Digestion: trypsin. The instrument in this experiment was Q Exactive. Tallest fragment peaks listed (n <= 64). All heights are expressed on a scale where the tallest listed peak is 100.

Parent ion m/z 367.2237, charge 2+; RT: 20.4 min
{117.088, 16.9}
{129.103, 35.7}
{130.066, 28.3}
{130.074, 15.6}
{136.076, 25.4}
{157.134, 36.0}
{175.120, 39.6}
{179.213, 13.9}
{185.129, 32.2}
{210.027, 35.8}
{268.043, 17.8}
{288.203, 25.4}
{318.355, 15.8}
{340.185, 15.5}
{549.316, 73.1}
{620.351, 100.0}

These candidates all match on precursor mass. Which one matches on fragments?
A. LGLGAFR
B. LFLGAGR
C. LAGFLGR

Option C, LAGFLGR. Matched ions (b and y): 2 for A, 2 for B and 4 for C.

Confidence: strong
Labelled peaks: 157.134 is a2, 175.120 is y1, 185.129 is b2, 549.316 is y5, 620.351 is y6